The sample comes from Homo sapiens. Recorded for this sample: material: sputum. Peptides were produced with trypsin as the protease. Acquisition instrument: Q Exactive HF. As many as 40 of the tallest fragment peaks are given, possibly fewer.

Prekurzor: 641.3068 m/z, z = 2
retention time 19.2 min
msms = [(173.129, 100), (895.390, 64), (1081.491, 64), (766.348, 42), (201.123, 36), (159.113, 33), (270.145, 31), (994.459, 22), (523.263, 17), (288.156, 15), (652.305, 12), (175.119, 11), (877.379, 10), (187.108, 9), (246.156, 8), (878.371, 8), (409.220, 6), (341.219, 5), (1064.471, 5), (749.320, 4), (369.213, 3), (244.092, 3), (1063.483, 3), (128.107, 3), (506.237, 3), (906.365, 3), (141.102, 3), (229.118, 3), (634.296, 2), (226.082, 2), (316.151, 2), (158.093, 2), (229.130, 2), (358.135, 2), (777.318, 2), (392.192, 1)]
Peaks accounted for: 175.119: y1 +R | 246.156: y2 +A | 409.220: y3 +Y | 523.263: y4 +N | 652.305: y5 +E | 766.348: y6 +N | 895.390: y7 +E | 994.459: y8 +V | 1081.491: y9 +S | 201.123: b2 +SL | 288.156: b3 +S | 158.093: y1-17 | 229.130: y2-17 | 392.192: y3-17 | 506.237: y4-17 | 634.296: y5-18 | 749.320: y6-17 | 877.379: y7-18 | 878.371: y7-17 | 1063.483: y9-18 | 1064.471: y9-17 | 270.145: b3-18 | 369.213: b4-18 | 173.129: a2 | 159.113: SV-28 internal | 187.108: SV internal | 226.082: EN-18 internal | 229.118: VE internal | 244.092: EN internal | 316.151: SVE internal | 358.135: NEN internal
Assignment: SLSVENENYAR (secure)
Theoretical neutral mass: 1280.5997 Da
Intensity explained: 97%
Bonds covered: 9 of 10
Protein's organism: Homo sapiens
Observed mass: 1280.599 Da
Peptide ends: one end was not made by the enzyme